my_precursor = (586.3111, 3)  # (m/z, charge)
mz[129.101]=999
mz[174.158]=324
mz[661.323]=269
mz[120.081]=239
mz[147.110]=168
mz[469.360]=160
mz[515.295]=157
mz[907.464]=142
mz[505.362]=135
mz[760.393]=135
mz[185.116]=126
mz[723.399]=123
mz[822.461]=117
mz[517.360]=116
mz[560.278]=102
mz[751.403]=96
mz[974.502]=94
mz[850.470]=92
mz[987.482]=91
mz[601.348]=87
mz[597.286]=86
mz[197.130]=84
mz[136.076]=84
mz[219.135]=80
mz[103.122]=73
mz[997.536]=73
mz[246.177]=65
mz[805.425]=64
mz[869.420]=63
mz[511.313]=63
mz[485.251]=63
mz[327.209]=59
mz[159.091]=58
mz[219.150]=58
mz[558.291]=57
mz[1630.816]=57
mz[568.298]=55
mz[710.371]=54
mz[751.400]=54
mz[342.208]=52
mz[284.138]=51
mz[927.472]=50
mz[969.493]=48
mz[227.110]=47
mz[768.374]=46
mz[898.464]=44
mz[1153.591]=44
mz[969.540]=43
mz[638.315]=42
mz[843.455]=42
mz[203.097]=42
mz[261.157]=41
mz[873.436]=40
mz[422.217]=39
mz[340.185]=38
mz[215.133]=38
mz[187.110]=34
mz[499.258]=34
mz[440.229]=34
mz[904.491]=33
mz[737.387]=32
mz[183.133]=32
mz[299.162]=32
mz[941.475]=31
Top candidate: PDAKPEIVFVTGNQNK (prob. 0.90)
Modified residues: none
Monoisotopic mass: 1755.9155 Da
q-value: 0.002
Residues whose order the peaks leave open: P1-E6, G12-Q14, N15-K16
Peaks accounted for:
120.08: imm(F)
129.10: y1-18
261.16: y2
485.25: y4-18
560.28: y5
638.32: b6
661.32: y6
751.40: b7
760.39: y7
850.47: b8
907.46: y8
969.54: a9
997.54: b9

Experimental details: Digestion: trypsin.